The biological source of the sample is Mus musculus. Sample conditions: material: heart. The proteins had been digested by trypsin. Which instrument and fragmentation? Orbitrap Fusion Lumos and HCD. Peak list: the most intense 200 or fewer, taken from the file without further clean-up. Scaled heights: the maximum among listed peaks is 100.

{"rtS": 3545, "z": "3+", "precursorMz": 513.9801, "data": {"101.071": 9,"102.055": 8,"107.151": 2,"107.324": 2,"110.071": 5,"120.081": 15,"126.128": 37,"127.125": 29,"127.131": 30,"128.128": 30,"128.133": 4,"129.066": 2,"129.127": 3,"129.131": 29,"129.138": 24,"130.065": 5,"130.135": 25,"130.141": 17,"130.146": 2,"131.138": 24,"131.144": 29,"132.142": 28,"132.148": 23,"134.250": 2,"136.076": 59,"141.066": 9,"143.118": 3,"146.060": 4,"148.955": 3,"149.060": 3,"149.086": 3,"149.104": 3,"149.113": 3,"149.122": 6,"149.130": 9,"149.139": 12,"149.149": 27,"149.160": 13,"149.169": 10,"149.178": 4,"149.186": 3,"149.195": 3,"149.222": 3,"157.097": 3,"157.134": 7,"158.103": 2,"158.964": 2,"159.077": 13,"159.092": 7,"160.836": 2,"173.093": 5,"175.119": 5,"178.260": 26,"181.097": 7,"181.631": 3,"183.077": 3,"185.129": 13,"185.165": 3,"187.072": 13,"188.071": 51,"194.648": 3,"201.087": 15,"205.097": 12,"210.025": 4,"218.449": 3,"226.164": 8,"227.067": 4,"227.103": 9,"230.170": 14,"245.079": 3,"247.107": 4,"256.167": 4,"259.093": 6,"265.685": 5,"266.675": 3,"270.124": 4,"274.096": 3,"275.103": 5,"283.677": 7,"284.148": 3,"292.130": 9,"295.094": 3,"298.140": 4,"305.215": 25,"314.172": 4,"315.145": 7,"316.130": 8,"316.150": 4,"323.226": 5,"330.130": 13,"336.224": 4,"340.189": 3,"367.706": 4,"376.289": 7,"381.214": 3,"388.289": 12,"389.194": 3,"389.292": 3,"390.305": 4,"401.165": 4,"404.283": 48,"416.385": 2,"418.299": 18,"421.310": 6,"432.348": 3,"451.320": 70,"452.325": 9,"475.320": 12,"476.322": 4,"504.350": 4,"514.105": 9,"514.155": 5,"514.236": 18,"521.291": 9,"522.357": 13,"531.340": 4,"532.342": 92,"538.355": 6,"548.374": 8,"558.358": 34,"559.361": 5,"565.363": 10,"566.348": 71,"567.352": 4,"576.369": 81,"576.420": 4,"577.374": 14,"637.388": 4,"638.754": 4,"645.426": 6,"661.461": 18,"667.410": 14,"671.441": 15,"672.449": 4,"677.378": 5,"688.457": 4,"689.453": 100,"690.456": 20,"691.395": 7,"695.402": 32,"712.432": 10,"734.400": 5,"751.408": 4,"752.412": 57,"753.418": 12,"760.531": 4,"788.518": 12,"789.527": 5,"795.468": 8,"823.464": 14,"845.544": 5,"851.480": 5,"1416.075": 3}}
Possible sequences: {"(tmtpro)-IGTLVGEDK(tmtpro)": "99%"}
Modifications: a TMTpro tag on the N-terminus and a TMTpro tag on K9; Mass error: +1.3 ppm; Intensity explained: 52%; Backbone bonds with an ion: 8 of 8; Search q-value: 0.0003; Measured neutral mass: 1538.918 Da
Peaks accounted for: 102.055 = Imm-E, 126.128 = reporter ion, 127.125 = reporter ion, 127.131 = reporter ion, 128.128 = reporter ion, 128.133 = reporter ion, 129.127 = reporter ion, 129.131 = reporter ion, 129.138 = reporter ion, 130.135 = reporter ion, 130.141 = reporter ion, 130.146 = reporter ion, 131.138 = reporter ion, 131.144 = reporter ion, 132.142 = reporter ion, 132.148 = reporter ion, 226.164 = y1^2, 283.677 = y2^2, 305.215 = tag ion, 367.706 = y4-H2O^2, 390.305 = a1, 401.165 = internal VGED, 418.299 = b1, 451.320 = y1, 452.325 = y1 isotope, 475.320 = b2, 476.322 = b2 isotope, 548.374 = a3, 558.358 = b3-H2O, 559.361 = b3-H2O isotope, 566.348 = y2, 567.352 = y2 isotope, 576.369 = b3, 577.374 = b3 isotope, 661.461 = a4, 671.441 = b4-H2O, 672.449 = b4-H2O isotope, 677.378 = y3-H2O, 689.453 = b4, 690.456 = b4 isotope, 734.400 = y4-H2O, 752.412 = y4, 753.418 = y4 isotope, 760.531 = a5, 788.518 = b5, 789.527 = b5 isotope, 845.544 = b6, 851.480 = y5